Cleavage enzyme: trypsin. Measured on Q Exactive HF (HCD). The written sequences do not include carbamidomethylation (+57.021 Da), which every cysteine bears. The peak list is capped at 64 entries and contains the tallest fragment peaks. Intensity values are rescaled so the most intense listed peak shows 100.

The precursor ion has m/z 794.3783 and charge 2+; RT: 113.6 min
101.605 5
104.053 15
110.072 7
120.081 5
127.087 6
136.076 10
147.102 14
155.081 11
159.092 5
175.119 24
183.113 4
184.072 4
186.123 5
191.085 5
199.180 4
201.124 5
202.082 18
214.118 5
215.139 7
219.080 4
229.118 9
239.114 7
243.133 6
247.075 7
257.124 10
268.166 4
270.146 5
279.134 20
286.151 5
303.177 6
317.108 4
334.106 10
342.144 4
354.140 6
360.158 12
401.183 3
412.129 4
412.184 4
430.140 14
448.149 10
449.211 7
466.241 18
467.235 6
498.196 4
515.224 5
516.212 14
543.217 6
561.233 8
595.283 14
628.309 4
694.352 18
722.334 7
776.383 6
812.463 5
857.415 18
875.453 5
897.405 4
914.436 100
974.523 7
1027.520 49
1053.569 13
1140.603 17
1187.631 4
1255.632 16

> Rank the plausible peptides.
GGSMDLLGYVEYQR (firm)

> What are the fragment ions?
104.053 -> immonium M, 136.076 -> immonium Y, 175.119 -> y1, 184.072 -> b3-H2O, 191.085 -> internal SM-CO, 201.124 -> internal DL-CO, 202.082 -> b3, 219.080 -> internal SM, 229.118 -> internal DL, 247.075 -> internal MD, 286.151 -> y2-NH3, 303.177 -> y2, 334.106 -> internal SMD, 360.158 -> internal MDL, 430.140 -> b5-H2O, 448.149 -> b5, 449.211 -> y3-NH3, 466.241 -> y3, 561.233 -> b6, 595.283 -> y4, 694.352 -> y5, 857.415 -> y6, 897.405 -> y7-NH3, 914.436 -> y7, 1027.520 -> y8, 1140.603 -> y9, 1255.632 -> y10

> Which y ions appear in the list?
y1, y2, y3, y4, y5, y6, y7, y8, y9 and y10.

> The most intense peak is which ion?
The identity of the m/z 914.436 peak is y7: the last 7 residues (GYVEYQR), charge 1+.

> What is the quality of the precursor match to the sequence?
m/z (calc) = 794.3772; error = +1.4 ppm.